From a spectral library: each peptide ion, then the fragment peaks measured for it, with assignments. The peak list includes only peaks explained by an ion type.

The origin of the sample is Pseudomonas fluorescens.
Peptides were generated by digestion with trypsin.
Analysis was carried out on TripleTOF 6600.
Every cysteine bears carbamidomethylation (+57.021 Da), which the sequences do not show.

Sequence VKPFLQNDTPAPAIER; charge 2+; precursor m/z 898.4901
  [585.3325, 23] <y_5>
  [753.4258, 70] <y_7>
  [854.4722, 59] <y_8>
  [969.5013, 24] <y_9>
  [1083.5421, 54] <y_10>
  [1194.5726, 10] <y_11-NH3>
  [1211.6060, 74] <y_11>
  [1324.6884, 40] <y_12>
  [1471.7609, 11] <y_13>
  [1568.8066, 89] <y_14>
  [1795.9736, 999] <precursor>
Reliability: 99%

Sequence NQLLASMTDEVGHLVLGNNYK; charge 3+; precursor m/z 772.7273
  [86.0987, 59] <imm(L/I)>
  [219.0815, 15] <int(SM)>
  [226.0849, 68] <b_2-NH3>
  [243.1109, 366] <b_2>
  [328.1992, 26] <a_3>
  [339.1661, 25] <b_3-NH3>
  [356.1937, 282] <b_3>
  [469.2777, 56] <b_4>
  [540.3124, 73] <b_5>
  [595.2822, 124] <y_5>
  [627.3371, 24] <b_6>
  [691.3447, 15] <y_6-NH3>
  [708.3654, 152] <y_6>
  [740.3785, 15] <b_7-H2O>
  [807.4335, 133] <y_7>
  [852.4332, 19] <b_16-H2O(2+)>
  [920.5208, 78] <y_8>
  [1057.5908, 47] <y_9>
  [1114.6101, 161] <y_10>
  [1213.6710, 50] <y_11>
  [1342.7111, 33] <y_12>
  [1457.7472, 39] <y_13>
  [1558.8069, 29] <y_14>
  [1689.8350, 54] <y_15>
  [1776.8547, 412] <y_16>
  [1847.8960, 792] <y_17>
  [1943.9550, 23] <y_18-NH3>
  [1960.9900, 829] <y_18>
  [2074.0652, 965] <y_19>
  [2316.1682, 999] <precursor>
Reliability: 99%